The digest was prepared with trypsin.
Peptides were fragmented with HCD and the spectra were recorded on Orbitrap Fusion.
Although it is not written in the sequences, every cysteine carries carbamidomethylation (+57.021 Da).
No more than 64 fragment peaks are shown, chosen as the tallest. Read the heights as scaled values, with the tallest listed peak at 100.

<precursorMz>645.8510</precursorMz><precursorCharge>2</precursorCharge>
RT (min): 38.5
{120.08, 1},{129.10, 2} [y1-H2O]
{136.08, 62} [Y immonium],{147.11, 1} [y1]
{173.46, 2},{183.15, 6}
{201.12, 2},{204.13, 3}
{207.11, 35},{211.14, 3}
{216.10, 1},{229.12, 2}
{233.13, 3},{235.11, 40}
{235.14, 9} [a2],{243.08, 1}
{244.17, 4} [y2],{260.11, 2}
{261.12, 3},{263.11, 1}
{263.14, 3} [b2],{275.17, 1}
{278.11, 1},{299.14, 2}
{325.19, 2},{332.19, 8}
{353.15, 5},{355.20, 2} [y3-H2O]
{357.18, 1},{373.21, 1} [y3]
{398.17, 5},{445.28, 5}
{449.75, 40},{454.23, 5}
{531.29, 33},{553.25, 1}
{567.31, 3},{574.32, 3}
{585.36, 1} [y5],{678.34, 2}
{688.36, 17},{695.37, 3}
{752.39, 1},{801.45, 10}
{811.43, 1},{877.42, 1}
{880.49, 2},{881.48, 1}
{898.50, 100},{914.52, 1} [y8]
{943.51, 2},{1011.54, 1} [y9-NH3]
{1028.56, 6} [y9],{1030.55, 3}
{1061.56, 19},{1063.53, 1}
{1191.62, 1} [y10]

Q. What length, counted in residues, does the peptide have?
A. 11 residues in total.

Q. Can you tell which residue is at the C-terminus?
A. K = lysine.

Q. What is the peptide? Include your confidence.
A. {"VYNTDILVEPK": "99%"}

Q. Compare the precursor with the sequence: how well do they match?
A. Referenced to the computed m/z of 645.8506, the error is +0.6 ppm.

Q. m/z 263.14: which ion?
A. Assignment for m/z 263.14: b2, i.e. the first 2 residues (VY), charge 1+.

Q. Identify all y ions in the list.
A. y1, y2, y3, y5, y8, y9 and y10.